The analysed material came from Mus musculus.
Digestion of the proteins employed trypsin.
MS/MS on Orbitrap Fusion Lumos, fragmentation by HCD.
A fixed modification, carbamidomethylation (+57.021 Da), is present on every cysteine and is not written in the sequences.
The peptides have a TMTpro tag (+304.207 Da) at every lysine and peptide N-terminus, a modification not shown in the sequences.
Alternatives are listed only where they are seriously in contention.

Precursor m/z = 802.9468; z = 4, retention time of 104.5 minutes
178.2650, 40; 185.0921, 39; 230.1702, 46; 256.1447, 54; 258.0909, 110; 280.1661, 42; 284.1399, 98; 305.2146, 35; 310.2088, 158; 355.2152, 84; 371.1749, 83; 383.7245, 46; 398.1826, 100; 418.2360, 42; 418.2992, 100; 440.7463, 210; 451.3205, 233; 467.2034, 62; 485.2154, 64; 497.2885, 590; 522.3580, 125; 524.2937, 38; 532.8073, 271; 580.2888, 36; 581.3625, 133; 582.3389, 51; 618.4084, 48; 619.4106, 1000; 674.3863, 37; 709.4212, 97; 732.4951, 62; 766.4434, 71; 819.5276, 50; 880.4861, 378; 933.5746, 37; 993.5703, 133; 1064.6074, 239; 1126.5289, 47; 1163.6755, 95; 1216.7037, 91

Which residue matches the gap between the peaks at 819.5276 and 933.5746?
Peak-to-peak difference 114.0470; matches asparagine (N), residue mass 114.0429.

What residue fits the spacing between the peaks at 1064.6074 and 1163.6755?
The gap amounts to 99.0681; the matching residue is valine (V) at residue mass 99.0684.

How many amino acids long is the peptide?
It contains 24 residues.

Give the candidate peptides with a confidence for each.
{"LYQGNLAVTTLGSPCLPWNSLPAK": "very strong, 99%"}

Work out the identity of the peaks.
185.0921  int SP
256.1447  int PW-CO
258.0909  int PC
284.1399  int PW
305.2146  cleaved tag
310.2088  y3^2
371.1749  int PCL
398.1826  int PWN
418.2992  b1
451.3205  y1
485.2154  int PWNS
522.3580  y2
581.3625  b2
619.4106  y3
709.4212  b3
732.4951  y4
766.4434  b4
819.5276  y5
880.4861  b5
933.5746  y6
993.5703  b6
1064.6074  b7
1163.6755  b8
1216.7037  y8

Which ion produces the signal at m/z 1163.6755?
The signal at m/z 1163.6755 is annotated b8: the first 8 residues (LYQGNLAV), charge 1+.